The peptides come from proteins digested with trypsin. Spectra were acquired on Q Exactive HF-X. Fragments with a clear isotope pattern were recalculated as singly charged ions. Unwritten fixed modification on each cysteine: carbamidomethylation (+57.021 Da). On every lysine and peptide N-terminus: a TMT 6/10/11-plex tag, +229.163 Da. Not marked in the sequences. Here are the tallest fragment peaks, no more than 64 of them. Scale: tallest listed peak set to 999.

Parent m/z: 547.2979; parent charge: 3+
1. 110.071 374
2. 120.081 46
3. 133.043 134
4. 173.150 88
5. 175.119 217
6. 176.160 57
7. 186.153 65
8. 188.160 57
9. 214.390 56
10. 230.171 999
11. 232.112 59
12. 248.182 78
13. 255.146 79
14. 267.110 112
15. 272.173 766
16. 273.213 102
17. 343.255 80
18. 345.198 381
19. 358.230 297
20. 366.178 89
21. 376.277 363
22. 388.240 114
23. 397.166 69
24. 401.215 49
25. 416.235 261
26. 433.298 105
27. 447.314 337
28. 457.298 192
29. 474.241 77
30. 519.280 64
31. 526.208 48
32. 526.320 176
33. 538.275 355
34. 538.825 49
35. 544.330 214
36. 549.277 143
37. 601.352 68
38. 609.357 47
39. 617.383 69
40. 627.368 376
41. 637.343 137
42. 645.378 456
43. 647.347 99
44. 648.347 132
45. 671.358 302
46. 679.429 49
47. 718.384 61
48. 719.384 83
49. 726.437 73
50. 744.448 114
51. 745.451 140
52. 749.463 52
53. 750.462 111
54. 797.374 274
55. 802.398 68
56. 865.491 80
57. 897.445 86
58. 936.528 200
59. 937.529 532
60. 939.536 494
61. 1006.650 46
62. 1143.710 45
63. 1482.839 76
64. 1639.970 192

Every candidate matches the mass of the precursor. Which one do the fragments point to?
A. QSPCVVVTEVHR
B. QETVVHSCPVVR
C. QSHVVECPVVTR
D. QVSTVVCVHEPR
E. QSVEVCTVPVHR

Best fit: D

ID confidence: secure, 99%
Fragment matches: 110.071: Imm-H, 133.043: Imm-C(cam), 175.119: y1+, 230.171: tag ion, 255.146: y2-NH3+, 272.173: y2+, 358.230: b1+, 366.178: int VHE, 397.166: int CVH, 401.215: y3+, 457.298: b2+, 526.208: int CVHE, 526.320: b3-H2O+, 538.275: y4+, 544.330: b3+, 617.383: a4+, 627.368: b4-H2O+, 637.343: y5+, 645.378: b4+, 726.437: b5-H2O+, 744.448: b5+, 797.374: y6+